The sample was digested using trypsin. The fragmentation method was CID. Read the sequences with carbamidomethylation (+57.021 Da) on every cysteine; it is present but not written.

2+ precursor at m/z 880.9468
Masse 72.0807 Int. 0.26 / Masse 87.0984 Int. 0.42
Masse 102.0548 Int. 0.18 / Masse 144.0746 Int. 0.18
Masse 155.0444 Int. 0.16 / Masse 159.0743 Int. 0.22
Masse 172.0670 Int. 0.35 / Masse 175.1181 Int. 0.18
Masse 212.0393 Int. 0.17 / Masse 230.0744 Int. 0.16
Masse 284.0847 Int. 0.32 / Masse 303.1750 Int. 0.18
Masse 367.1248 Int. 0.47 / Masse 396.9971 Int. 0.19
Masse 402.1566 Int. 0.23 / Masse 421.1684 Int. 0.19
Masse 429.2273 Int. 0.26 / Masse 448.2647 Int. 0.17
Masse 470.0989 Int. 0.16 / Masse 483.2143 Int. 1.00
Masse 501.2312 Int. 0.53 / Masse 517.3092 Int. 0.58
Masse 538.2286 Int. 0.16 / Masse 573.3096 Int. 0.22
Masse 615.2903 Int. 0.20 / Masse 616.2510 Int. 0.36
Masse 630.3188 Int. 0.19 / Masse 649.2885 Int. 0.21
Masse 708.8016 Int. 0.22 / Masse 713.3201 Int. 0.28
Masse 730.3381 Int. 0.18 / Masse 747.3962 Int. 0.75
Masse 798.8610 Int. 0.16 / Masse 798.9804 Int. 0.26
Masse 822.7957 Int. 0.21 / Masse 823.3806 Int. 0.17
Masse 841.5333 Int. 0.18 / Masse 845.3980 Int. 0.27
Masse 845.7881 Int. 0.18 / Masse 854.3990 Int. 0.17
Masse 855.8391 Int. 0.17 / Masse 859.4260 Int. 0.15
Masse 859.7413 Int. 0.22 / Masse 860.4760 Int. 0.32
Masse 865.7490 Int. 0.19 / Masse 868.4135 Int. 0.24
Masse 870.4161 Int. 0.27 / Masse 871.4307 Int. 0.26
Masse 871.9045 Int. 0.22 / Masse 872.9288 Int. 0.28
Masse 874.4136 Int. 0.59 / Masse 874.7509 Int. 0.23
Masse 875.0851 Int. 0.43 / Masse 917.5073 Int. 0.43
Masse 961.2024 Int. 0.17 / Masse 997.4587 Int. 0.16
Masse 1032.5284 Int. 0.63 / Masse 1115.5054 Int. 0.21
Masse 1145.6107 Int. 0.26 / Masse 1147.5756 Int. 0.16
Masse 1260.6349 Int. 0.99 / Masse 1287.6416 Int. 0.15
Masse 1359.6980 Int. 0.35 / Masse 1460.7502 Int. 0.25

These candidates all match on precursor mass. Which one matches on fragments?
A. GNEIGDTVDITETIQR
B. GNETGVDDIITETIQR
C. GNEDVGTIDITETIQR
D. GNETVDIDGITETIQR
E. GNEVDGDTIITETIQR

It's D: GNETVDIDGITETIQR. Matched b and y ions stand at 7 for A, 9 for B, 7 for C, 16 for D and 7 for E.

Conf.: 0.90
Assignments: 72.0807 = V immonium, 102.0548 = E immonium, 144.0746 = a2, 155.0444 = b2-NH3, 175.1181 = y1, 284.0847 = b3-NH3, 303.1750 = y2, 402.1566 = b4, 483.2143 = b5-H2O, 501.2312 = b5, 517.3092 = y4, 573.3096 = y10^2+, 616.2510 = b6, 747.3962 = y6, 860.4760 = y7, 917.5073 = y8, 997.4587 = b10-NH3, 1032.5284 = y9, 1115.5054 = b11, 1145.6107 = y10, 1260.6349 = y11, 1359.6980 = y12, 1460.7502 = y13